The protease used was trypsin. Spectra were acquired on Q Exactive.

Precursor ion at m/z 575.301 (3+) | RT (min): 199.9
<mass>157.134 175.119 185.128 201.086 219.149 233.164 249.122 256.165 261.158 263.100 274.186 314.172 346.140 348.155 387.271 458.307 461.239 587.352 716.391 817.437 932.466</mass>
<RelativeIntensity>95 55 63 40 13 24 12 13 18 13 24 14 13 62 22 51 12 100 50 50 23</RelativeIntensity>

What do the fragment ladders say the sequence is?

The precursor has m/z 575.301 and charge 3+, which gives a neutral mass of 1722.881 Da.

The y series goes from the C-terminus, and its starting value is water plus a proton (19.018):
y1 175.119: +156.101 = R
y2 274.186: +99.067 = V
y3 387.271: +113.085 = L/I
y4 458.307: +71.036 = A
y5 587.352: +129.045 = E
y6 716.391: +129.039 = E
y7 817.437: +101.046 = T
y8 932.466: +115.029 = D
Spacing between the final y ion and MH+: 791.42 = a gap, left open

b ions: N-terminus first, starting mass one proton (1.007):
b2 185.128: +184.121 = a gap (could be A + L/I, in either order)
b3 256.165: +71.037 = A

Joining the ladders at b 256.165 and y 932.466: 536.26 = a gap, left open

Together the steps give <184.121>A<536.26>DTEEALVR, with each open stretch written as its mass. L = Leu or Ile.

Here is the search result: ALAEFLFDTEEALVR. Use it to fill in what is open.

AL accounts for the 184.121 gap (calc. 184.121).
EFLF accounts for the 536.26 gap (calc. 536.263).
The whole peptide comes to 1722.883 Da, against 1722.881 measured.

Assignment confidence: very strong
Fragment matches: 175.12 (y1), 274.19 (y2), 387.27 (y3), 458.31 (y4), 587.35 (y5), 716.39 (y6), 817.44 (y7), 932.47 (y8), 185.13 (b2), 256.17 (b3), 157.13 (a2), 201.09 (internal-AE), 233.16 (internal-FL-CO), 261.16 (internal-FL), 263.10 (internal-FD), 314.17 (internal-LAE), 348.16 (internal-AEF), 461.24 (internal-LAEF)